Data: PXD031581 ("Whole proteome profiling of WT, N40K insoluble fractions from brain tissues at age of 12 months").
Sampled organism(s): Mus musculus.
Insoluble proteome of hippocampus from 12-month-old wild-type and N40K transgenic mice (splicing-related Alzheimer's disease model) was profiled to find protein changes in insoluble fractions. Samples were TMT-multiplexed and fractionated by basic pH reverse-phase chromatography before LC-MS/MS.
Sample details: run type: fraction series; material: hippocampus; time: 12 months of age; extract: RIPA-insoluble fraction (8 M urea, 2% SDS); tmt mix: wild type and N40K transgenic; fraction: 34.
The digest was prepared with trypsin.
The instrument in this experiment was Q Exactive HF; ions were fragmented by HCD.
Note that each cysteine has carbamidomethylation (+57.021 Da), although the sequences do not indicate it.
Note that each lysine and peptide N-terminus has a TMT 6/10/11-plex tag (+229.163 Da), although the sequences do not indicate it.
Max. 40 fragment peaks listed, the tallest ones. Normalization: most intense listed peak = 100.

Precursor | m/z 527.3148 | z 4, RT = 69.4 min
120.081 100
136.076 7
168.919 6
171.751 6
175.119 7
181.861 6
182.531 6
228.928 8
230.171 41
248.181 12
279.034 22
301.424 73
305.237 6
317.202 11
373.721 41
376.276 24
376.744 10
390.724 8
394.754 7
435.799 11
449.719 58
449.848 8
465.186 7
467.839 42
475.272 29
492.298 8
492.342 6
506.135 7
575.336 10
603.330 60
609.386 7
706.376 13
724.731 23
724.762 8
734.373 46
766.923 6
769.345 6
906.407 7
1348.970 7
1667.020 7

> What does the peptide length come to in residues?
12 residues long.

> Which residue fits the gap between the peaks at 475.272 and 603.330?
The gap is 128.058, which matches glutamine (Q), residue mass 128.059.

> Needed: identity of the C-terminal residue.
Lysine, written K.

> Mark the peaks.
376.276  y1 +K
435.799  y3++ +HK
492.342  y4++ +I
317.202  b1 +S
475.272  b3 +AS
603.330  b4 +Q
734.373  b5 +M
575.336  a4
706.376  a5
120.081  F immonium
230.171  intact tag

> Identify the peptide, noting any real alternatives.
* SASQMFELIHKK [high]

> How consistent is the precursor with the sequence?
The error is +1.2 ppm relative to the theoretical m/z of 527.3142.

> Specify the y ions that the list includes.
y1, y3 and y4.

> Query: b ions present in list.
b1, b3, b4 and b5.